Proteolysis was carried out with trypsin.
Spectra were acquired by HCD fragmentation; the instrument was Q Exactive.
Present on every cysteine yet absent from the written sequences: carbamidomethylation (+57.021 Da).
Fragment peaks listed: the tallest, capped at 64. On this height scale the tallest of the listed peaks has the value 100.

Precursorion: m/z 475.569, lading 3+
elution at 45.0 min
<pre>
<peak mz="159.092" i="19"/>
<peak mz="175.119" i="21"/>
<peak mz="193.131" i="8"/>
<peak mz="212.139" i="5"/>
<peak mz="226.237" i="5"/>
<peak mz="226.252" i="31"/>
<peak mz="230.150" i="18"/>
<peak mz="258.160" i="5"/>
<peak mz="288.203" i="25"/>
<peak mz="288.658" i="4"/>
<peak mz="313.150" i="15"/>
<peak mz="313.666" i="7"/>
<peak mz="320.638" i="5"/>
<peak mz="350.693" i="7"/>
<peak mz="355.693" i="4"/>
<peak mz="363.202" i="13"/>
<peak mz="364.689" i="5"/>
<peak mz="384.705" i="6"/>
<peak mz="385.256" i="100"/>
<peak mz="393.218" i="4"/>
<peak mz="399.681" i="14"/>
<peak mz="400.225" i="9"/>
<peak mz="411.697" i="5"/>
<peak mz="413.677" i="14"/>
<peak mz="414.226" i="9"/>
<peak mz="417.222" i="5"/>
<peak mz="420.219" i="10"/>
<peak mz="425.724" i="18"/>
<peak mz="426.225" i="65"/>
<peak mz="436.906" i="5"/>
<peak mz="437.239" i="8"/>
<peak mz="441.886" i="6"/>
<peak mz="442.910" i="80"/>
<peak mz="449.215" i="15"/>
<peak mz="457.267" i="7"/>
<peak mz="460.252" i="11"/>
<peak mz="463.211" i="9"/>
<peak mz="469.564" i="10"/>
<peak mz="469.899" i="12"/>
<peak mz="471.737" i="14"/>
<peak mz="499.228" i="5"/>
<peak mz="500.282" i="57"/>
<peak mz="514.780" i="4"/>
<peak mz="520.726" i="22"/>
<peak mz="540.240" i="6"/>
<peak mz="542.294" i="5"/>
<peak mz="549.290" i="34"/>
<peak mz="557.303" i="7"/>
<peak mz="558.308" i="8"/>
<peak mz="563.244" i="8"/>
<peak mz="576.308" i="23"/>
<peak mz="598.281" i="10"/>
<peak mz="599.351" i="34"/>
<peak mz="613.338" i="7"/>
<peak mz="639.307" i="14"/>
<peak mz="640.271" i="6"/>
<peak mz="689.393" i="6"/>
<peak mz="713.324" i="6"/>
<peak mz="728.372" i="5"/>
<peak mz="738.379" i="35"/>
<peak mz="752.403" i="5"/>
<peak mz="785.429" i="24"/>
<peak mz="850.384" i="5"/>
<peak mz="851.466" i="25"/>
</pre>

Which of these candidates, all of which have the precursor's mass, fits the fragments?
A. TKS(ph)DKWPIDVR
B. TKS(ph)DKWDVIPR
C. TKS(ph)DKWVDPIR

C fits best. b and y ions with a match: 11 for A, 14 for B and 17 for C.

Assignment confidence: confident
Assignments:
mz,ion
159.092,imm. W
175.119,y1
193.131,y3(2+)
212.139,b2-18
230.150,b2
288.203,y2
320.638,b5(2+)
364.689,b6-98(2+)
384.705,y6-17(2+)
385.256,y3
393.218,y6(2+)
413.677,b6(2+)
414.226,b7-98(2+)
441.886,y10(3+)
442.910,prec-98(3+)
457.267,y7(2+)
463.211,b7(2+)
469.564,prec-18(3+)
469.899,prec-18(3+) M+1
471.737,b8-98(2+)
500.282,y4
514.780,y8(2+)
520.726,b8(2+)
542.294,b5-98
549.290,y9-98(2+)
598.281,y9(2+)
599.351,y5
613.338,y10-98(2+)
640.271,b5
728.372,b6-98
785.429,y6
Likely also present: STVHDVVLVGGSTR/3 at m/z 476.26, with y4 420.219, b5 540.240, y6 576.308, b6 639.307, y7 689.393, b7 738.379, b8 851.466